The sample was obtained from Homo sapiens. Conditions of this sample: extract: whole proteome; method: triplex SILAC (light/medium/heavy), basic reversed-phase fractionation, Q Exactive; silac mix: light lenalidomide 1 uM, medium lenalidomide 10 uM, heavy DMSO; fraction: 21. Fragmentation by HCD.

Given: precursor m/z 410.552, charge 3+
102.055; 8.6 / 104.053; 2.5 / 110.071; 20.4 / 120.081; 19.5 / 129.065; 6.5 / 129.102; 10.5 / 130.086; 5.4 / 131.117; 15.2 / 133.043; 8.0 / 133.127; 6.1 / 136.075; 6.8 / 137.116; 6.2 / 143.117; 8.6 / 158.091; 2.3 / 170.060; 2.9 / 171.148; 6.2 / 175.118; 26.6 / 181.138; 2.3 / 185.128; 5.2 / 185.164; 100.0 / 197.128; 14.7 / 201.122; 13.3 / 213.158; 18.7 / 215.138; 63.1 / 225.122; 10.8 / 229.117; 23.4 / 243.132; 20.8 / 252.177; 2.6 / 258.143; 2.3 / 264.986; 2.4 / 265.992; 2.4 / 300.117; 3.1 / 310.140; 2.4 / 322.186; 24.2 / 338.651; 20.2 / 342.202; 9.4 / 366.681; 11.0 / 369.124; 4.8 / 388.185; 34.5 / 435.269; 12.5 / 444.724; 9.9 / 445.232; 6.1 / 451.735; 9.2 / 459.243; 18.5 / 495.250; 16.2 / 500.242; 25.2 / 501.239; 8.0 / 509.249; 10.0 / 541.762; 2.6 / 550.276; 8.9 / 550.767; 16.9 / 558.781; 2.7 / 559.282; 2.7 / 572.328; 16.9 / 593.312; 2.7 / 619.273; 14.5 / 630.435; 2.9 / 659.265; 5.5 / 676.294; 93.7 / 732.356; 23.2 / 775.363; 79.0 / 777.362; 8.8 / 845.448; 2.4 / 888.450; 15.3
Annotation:
| m/z | ion |
|---|---|
| 185.164 | a2+ |
| 676.294 | y5+ |
| 775.363 | y6+ |
| 215.138 | int. EI-CO |
| 388.185 | y6++ |
| 175.118 | y1+ |
| 500.242 | y8-H2O++ |
| 322.186 | y2+ |
| 229.117 | int. VE |
| 243.132 | int. EI |
| 110.071 | immonium H |
| 338.651 | y5++ |
| 120.081 | immonium F |
| 213.158 | b2+ |
| 459.243 | y3+ |
| 888.450 | y7+ |
| 619.273 | y4+ |
| 201.122 | int. VE-CO |
| 225.122 | int. EI-H2O |
| 509.249 | y8++ |
| 444.724 | y7++ |
| 342.202 | b3+ |
| 102.055 | immonium E |
| 133.043 | immonium C(cam) |
| 659.265 | y5-NH3+ |
| 559.282 | y9++ iso1 |
| 558.781 | y9++ |
| 310.140 | y4++ |
| 158.091 | y1-NH3+ |
Best hit: LVEIVGC[+57.0215]HFR
Est. probability: 0.99
Runners-up: none close
Elemental formula: C55H88N16O14S; Calculated monoisotopic mass: 1228.6387 Da; Bonds covered: 9 of 9; From protein: Histone deacetylase complex subunit SAP30 (SAP30, O75446); Position in protein: 178-187; Neutral mass: 1228.634 Da; Order not shown by the fragments: none